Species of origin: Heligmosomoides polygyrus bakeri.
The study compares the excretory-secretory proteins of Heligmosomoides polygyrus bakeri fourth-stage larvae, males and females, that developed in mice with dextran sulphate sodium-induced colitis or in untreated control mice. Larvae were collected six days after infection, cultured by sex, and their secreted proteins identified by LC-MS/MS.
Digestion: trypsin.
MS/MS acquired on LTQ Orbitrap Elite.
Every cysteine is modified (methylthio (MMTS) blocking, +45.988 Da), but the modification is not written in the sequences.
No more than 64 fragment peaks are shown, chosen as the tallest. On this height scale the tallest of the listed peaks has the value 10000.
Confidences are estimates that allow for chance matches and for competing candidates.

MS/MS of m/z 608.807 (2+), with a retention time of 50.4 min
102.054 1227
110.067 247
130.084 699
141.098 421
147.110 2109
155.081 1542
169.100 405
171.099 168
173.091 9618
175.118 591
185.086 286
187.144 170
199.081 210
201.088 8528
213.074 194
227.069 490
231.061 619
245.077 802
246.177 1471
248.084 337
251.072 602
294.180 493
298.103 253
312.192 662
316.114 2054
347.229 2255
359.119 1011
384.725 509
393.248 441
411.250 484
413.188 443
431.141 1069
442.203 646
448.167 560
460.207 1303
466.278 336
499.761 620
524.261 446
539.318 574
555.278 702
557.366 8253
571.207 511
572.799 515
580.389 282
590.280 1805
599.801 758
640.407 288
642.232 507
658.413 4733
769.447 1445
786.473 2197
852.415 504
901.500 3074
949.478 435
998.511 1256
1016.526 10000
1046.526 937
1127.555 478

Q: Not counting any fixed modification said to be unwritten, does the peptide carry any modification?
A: No.

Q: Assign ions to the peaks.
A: y1+ +K at 147.110, y3+ +TV at 347.229, y5+ +PL at 557.366, y6+ +T at 658.413, y7+ +Q at 786.473, y8+ +D at 901.500, y9+ +D at 1016.526, b2+ +AE at 201.088, b3+ +D at 316.114, b4+ +D at 431.141, y1-NH3+ at 130.084, y6-H2O+ at 640.407, y7-NH3+ at 769.447, y9-H2O+ at 998.511, y9-H2O++ at 499.761, y10-H2O+ at 1127.555, b3-H2O+ at 298.103, b6-H2O+ at 642.232, a2+ at 173.091, parent-H2O++ at 599.801, int. DD at 231.061, int. ED at 245.077, int. TPL-H2O at 294.180, int. TPL at 312.192, int. DDQ at 359.119, immonium E at 102.054

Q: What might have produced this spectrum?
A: AEDDQTPLTVK (99%)

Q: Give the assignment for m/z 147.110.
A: m/z 147.110 is y1+: the last residue (K), charge 1+.

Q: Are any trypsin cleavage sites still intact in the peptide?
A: No, none.